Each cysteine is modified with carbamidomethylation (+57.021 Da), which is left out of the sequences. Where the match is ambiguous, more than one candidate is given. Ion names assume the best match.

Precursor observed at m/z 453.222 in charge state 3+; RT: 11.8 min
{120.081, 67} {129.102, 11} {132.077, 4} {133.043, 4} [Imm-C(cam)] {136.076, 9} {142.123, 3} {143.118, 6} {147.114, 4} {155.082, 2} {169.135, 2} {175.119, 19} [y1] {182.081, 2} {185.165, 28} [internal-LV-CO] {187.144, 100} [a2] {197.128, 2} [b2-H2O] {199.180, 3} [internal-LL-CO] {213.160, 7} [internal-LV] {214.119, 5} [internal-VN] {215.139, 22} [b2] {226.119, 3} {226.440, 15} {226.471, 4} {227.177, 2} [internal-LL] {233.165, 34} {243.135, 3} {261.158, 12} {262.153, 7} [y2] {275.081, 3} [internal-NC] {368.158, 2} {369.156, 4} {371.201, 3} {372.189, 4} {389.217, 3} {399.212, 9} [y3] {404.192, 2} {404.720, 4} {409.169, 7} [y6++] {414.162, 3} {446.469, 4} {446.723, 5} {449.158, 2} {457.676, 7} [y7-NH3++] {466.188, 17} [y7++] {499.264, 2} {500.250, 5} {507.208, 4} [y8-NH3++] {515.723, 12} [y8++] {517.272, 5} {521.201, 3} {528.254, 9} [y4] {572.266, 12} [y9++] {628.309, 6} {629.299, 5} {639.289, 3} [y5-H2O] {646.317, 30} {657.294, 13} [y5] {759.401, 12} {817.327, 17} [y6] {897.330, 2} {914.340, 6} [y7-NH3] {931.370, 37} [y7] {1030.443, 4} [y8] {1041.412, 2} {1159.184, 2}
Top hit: TLLVNCEEHSR
Est. probability: 99%
Molecular formula: C55H92N18O20S; Source protein: Collagen alpha-1(XV) chain (COL15A1, P39059); Position in protein: 174-184; Specificity: one end was not made by the enzyme; Order taken from the database: T1-L2

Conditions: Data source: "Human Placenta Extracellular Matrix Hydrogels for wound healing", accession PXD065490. Derived from Homo sapiens. Conditions of this sample: material: decellularized placental extracellular matrix. Proteolysis was carried out with trypsin. Instrument for these spectra: Orbitrap Exploris 480.